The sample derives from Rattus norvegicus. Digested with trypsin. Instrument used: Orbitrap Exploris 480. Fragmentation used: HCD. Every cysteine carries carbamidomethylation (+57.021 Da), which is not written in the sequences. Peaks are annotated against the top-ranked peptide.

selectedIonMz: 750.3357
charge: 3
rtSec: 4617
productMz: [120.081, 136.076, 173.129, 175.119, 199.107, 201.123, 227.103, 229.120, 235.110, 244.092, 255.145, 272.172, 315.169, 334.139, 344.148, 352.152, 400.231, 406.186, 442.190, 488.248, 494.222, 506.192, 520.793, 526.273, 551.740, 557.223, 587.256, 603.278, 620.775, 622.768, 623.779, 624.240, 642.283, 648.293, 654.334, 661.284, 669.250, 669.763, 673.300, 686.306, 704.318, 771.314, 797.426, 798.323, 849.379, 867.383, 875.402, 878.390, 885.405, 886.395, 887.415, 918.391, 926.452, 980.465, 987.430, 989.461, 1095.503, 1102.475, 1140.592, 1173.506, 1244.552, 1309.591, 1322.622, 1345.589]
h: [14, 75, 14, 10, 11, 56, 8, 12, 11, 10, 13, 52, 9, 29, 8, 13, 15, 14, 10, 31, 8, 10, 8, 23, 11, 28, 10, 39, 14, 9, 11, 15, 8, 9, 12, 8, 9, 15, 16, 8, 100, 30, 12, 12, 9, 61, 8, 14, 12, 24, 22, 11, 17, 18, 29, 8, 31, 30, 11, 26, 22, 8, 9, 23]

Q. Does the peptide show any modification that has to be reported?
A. No, there is none to report.

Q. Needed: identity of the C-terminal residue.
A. R (arginine).

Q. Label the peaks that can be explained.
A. y1 (175.119), y2 (272.172), y4 (488.248), y5 (603.278), y6 (704.318), y7 (867.383), y8 (980.465), y9 (1095.503), y11 (1309.591), b3 (352.152), y2-17 (255.145), y6-18 (686.306), y6-17^2 (344.148), y7-18 (849.379), b3-18 (334.139), internal PT (199.107), internal DL-28 (201.123), internal EP (227.103), internal DL (229.120), internal QD (244.092), internal PTQDD (557.223), imm F (120.081), imm Y (136.076)

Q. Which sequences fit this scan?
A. STYFPTQDDVDLYTDSEPR
How sure: high
Other candidates: none

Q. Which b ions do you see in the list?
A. b3.